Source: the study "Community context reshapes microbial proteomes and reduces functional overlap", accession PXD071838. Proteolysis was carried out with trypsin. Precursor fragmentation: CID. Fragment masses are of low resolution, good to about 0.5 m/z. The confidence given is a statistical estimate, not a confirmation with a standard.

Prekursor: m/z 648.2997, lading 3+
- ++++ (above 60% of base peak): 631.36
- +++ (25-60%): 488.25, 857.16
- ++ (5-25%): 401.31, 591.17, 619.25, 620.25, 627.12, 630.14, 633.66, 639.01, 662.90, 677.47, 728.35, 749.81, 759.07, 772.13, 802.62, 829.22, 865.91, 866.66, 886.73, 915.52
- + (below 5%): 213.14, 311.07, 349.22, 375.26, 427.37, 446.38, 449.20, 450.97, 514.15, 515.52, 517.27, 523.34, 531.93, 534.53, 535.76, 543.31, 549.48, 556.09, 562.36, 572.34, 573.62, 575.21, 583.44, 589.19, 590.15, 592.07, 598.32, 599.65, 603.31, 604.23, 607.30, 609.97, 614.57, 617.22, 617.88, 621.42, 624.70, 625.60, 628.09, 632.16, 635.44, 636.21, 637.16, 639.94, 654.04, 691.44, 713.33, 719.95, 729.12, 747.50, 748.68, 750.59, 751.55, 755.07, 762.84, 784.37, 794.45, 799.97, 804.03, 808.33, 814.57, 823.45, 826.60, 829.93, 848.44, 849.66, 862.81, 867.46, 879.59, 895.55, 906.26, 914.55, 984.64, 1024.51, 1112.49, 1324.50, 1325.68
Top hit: IVDVYSAFEGDGAMSPER 99%
Modified residues: none | Error: -0.3 ppm | Bonds covered: 7 of 17 | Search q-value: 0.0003 | Precursor neutral mass: 1941.877 Da | Residues whose order the peaks leave open: I1-V2, D3-V4, Y5-F8, G10-A13, P16-R18
Peak labels: 213.14 = b2 | 401.31 = y3 | 427.37 = b4 | 488.25 = y4 | 619.25 = y5 | 662.90 = b13++ | 759.07 = y14++ | 772.13 = b15++ | 857.16 = y16-H2O++ | 865.91 = y16++ | 895.55 = b8 | 1024.51 = b9 | 1324.50 = b13 | 1325.68 = b13 13C